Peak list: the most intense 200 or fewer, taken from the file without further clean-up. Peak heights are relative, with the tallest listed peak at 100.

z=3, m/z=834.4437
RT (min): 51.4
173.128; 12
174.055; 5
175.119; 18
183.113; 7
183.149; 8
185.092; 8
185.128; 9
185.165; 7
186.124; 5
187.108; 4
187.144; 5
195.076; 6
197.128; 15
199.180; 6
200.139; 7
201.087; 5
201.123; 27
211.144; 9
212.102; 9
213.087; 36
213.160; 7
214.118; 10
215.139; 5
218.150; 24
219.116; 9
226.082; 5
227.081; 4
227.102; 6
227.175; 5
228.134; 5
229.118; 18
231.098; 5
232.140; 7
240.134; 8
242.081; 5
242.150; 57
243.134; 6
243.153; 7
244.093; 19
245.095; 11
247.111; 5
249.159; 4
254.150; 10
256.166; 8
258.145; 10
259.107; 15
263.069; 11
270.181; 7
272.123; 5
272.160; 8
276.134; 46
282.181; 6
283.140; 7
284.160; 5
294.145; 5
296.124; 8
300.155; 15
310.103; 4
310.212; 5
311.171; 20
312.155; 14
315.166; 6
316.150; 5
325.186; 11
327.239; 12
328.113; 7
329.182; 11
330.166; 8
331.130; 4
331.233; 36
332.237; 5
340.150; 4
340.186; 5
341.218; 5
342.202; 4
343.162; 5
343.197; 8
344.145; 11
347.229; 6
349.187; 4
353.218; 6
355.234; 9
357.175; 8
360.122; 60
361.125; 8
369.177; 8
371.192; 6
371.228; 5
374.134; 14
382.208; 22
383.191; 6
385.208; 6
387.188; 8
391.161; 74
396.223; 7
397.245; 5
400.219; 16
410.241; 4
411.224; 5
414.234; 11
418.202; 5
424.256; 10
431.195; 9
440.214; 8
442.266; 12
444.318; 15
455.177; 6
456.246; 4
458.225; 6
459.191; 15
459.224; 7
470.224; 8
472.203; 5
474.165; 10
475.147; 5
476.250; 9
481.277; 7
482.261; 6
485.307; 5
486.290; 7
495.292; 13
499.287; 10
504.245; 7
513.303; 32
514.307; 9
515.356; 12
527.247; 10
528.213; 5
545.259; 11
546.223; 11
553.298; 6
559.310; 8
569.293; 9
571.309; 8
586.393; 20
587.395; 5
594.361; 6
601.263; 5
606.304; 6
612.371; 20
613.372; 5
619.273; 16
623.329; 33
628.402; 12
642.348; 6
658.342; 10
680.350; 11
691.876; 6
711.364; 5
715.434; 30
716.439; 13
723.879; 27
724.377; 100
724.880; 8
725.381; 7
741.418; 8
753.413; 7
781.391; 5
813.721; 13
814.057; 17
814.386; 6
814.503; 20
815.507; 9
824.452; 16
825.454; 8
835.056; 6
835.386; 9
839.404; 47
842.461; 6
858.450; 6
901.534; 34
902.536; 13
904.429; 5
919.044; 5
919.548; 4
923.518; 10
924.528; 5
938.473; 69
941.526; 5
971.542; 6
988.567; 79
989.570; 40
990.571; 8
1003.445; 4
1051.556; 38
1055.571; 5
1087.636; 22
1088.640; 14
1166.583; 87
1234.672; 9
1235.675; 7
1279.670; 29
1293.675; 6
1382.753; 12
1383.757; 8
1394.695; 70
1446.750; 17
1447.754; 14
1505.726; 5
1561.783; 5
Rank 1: VAALSAVETVNPDM[+15.9949]VSSVEAAILAK
Est. probability: 0.99
Modified residues: oxidation on M14 | Theoretical neutral mass: 2500.3095 Da | Bonds covered: 20 of 24 | Precursor neutral mass: 2500.309 Da | Residues whose order the peaks leave open: V1-A3, P12-D13, A24-K25
Annotated peaks: 218.150 y2 | 331.233 y3 | 444.318 y4 | 515.356 y5 | 586.393 y6 | 715.434 y7 | 814.503 y8 | 901.534 y9 | 988.567 y10 | 1087.636 y11 | 1234.672 y12 | 1446.750 y14 | 723.879 y14++ | 242.150 b3 | 355.234 b4 | 442.266 b5 | 513.303 b6 | 612.371 b7 | 741.418 b8 | 842.461 b9 | 941.526 b10 | 1055.571 b11 | 200.139 y2-H2O | 201.123 y2-NH3 | 971.542 y10-NH3 | 1382.753 y14-CH4SO | 691.876 y14-CH4SO++ | 424.256 b5-H2O | 495.292 b6-H2O | 594.361 b7-H2O | 824.452 b9-H2O | 923.518 b10-H2O | 327.239 a4 | 485.307 a6 | 240.134 SAV-H2O internal | 254.150 ALS-H2O internal | 256.166 AAL internal | 258.145 SAV internal | 272.123 EAA internal | 272.160 ALS internal | 300.155 AVE internal | 311.171 VNP internal | 312.155 VET-H2O internal | 315.166 TVN internal | 316.150 SVE internal | 330.166 VET internal | 343.197 AALS internal | 360.122 PDM[+15.9949] internal | 371.192 VEAA internal | 371.228 LSAV internal | 385.208 EAAI internal | 387.188 SAVE internal | 459.191 PDM[+15.9949]V internal | 474.165 NPDM[+15.9949] internal | 546.223 PDM[+15.9949]VS internal | 243.153 b3 13C | 332.237 y3 13C | 361.125 PDM[+15.9949] internal 13C | 514.307 b6 13C | 587.395 y6 13C | 613.372 b7 13C | 716.439 y7 13C | 815.507 y8 13C | 825.454 b9-H2O 13C | 902.536 y9 13C | 924.528 b10-H2O 13C | 989.570 y10 13C | 990.571 y10 13C2 | 1088.640 y11 13C | 1235.675 y12 13C | 1383.757 y14-CH4SO 13C | 1447.754 y14 13C

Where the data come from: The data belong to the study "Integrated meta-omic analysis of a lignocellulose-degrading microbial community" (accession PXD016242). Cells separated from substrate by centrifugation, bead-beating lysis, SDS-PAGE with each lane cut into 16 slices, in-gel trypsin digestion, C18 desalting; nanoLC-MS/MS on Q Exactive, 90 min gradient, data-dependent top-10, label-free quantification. Sample conditions: organism: SEM1b microbial consortium (Ruminiclostridium thermocellum, Coprothermobacter proteolyticus, Methanothermobacter thermautotrophicus and others); material: cells from culture; medium: spruce cellulose medium; time: 13 h. Protease used: trypsin. Instrument = Q Exactive; fragmentation = HCD.